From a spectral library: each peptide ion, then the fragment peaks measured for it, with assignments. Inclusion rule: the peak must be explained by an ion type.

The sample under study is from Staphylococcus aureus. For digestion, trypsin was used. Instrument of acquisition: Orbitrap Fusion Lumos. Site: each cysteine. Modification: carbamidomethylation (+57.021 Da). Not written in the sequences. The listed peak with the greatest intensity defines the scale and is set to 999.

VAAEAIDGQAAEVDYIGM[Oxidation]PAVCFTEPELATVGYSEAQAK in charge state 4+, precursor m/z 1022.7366
136.075|156 (imm(Y))
227.102|138 (int EP)
268.164|72 (int PAV)
272.123|50 (int AAE)
340.186|95 (int PEL)
343.160|68 (int AAEA)
417.245|84 (y4)
428.197|60 (int PAVC)
442.228|84 (b5)
555.312|92 (b6)
633.320|158 (y6)
796.382|241 (y7)
837.401|61 (b9-H2O)
853.404|999 (y8)
855.414|91 (b9)
926.456|238 (b10)
952.471|297 (y9)
997.495|189 (b11)
1053.521|382 (y10)
1106.547|55 (y11-H2O)
1124.558|291 (y11)
1126.541|240 (b12)
1225.601|149 (b13)
1237.640|127 (y12)
1340.633|293 (b14)
1445.719|169 (y14-H2O)
1463.734|616 (y14)
1503.690|103 (b15)
2268.087|68 (y21)
Confidence: 99%

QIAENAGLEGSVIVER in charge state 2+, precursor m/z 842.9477
129.066|28 (int AG)
175.119|79 (y1)
201.087|55 (int AE)
214.155|281 (a2)
224.139|50 (b2-H2O)
242.150|96 (b2)
295.177|52 (b3-H2O)
296.161|68 (b3-NH3)
297.120|30 (int AEN-H2O)
304.162|44 (y2)
313.187|62 (b3)
315.130|66 (int AEN)
403.230|74 (y3)
424.219|41 (b4-H2O)
425.205|28 (b4-NH3)
516.315|66 (y4)
538.263|41 (b5-H2O)
539.250|50 (b5-NH3)
610.284|141 (b6-NH3)
615.381|37 (y5)
667.306|35 (b7-NH3)
702.415|56 (y6)
759.437|392 (y7)
870.468|46 (y8-H2O)
888.479|439 (y8)
1001.562|190 (y9)
1058.584|999 (y10)
1129.620|456 (y11)
1226.639|52 (y12-NH3)
1243.664|546 (y12)
1354.692|33 (y13-H2O)
1355.686|45 (y13-NH3)
1372.704|353 (y13)
1426.718|74 (y14-NH3)
1443.742|920 (y14)
Confidence: 99%